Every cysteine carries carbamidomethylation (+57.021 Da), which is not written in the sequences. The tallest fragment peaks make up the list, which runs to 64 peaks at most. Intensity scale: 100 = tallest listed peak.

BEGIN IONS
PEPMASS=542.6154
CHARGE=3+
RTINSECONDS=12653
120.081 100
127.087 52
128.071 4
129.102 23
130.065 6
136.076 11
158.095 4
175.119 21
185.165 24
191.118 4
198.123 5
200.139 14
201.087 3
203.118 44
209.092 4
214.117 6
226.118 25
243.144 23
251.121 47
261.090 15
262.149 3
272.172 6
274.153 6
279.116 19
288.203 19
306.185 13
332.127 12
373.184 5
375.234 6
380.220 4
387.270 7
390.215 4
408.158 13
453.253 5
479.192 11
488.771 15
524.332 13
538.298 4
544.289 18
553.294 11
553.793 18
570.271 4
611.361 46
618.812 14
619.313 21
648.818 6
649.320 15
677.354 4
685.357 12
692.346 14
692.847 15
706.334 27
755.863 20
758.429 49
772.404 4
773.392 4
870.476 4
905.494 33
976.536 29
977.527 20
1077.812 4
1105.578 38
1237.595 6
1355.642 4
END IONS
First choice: (+43.01)-AKFMEAFFSHVLR - 0.99
Mods: carbamylation on the N-terminus; Formula: C76H112N20O18S; Share of listed intensity explained: 62%; Bonds covered: 11 of 12; Measured neutral mass: 1624.824 Da
Peak assignments: 120.081 is F immonium, 158.095 is y1-NH3, 175.119 is y1, 201.087 is int(EA), 226.118 is b2-NH3, 243.144 is b2, 251.121 is int(FM-CO), 261.090 is int(ME), 279.116 is int(FM), 288.203 is y2, 306.185 is y5++, 332.127 is int(MEA), 373.184 is b3-NH3, 387.270 is y3, 390.215 is b3, 408.158 is int(FME), 453.253 is y7++, 479.192 is int(FMEA), 488.771 is y8++, 524.332 is y4, 544.289 is y9-H2O++, 553.294 is y9++, 611.361 is y5, 618.812 is y10++, 692.346 is y11++, 692.847 is y11++ isotope, 758.429 is y6, 905.494 is y7, 976.536 is y8, 1105.578 is y9

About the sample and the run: This sample is of Homo sapiens origin. Recorded for this sample: strain: LoVo. Protease: trypsin. Fragmentation type: HCD.